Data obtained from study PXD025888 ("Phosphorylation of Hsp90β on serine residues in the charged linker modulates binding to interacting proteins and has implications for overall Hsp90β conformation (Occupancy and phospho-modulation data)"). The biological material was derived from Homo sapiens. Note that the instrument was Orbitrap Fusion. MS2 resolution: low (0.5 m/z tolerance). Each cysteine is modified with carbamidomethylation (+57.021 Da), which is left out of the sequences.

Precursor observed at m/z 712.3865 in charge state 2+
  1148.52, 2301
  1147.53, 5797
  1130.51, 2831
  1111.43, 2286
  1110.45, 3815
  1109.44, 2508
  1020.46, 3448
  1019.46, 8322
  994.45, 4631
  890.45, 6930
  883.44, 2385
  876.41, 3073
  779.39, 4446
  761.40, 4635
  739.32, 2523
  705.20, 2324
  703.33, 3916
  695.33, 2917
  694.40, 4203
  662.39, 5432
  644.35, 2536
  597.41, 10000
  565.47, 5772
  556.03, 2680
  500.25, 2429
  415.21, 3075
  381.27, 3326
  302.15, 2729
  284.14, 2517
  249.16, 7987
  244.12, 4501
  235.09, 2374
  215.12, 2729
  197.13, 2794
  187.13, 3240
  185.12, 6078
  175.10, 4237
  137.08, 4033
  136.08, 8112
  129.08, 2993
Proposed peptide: YLQEEVNINR[Label:13C(6)15N(4)]K[Label:13C(6)15N(2)] - confident
Formula: C49[13C]12H100N12[15N]6O20 | Calculated monoisotopic mass: 1422.7586 Da | Precursor mass error: -0.1 ppm | Matched intensity: 37% | Cleavages seen: 6 of 10 | Taxon: Homo sapiens | Order not shown by the fragments: Y1-L2, I8-K11
What each peak is: 1019.46 [y8+], 249.16 [a2+], 890.45 [y7+], 1147.53 [y9+], 662.39 [y5+], 761.40 [y6+], 703.33 [p-H2O++], 1020.46 [y8+ M+1], 381.27 [y6++], 876.41 [b7+], 1130.51 [y9-NH3+], 644.35 [y5-H2O+], 1148.52 [y9+ M+1]